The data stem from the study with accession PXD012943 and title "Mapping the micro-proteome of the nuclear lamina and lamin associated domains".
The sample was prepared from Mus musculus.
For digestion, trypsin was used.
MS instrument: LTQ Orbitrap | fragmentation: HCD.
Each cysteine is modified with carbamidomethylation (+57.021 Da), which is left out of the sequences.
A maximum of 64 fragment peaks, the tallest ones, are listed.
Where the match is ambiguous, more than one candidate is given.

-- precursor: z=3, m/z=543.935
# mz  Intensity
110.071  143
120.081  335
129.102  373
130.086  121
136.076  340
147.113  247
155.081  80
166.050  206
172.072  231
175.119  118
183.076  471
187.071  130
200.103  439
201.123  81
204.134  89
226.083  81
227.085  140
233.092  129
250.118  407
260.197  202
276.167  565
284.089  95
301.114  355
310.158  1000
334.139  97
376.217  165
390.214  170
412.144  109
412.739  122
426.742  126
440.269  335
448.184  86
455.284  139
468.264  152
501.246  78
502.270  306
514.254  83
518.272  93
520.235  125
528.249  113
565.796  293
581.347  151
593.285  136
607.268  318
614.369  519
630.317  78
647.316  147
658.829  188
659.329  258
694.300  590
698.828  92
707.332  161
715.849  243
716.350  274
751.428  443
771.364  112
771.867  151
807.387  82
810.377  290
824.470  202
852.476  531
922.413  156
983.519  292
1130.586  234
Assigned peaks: 147.113 is y1 +K; 260.197 is y2 +L; 614.369 is y3 +K[+226.0776]; 751.428 is y4 +H; 376.217 is y4 2+; 852.476 is y5 +T; 426.742 is y5 2+; 983.519 is y6 +M; 1130.586 is y7 +F; 565.796 is y7 2+; 630.317 is y8 2+ +E; 658.829 is y9 2+ +G; 715.849 is y10 2+ +N; 200.103 is b2 +AQ; 129.102 is y1-H2O; 130.086 is y1-NH3; 707.332 is y10-NH3 2+; 771.364 is y11-NH3 2+; 183.076 is b2-NH3; 301.114 is int(NGE); 334.139 is int(GEF); 448.184 is int(NGEF); 593.285 is int(THK[+226.0776]); 110.071 is Imm-H; 120.081 is Imm-F; 659.329 is y9 2+ isotope; 716.350 is y10 2+ isotope; 771.867 is y11-NH3 2+ isotope
Match: AQNGEFMTHK[+226.0776]LK (fairly confident)
Molecular formula: C71H112N20O20S2 | Matched intensity: 48% | Bond coverage: 10 of 11 | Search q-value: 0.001 | Taxon: Mus musculus | Neutral mass: 1628.783 Da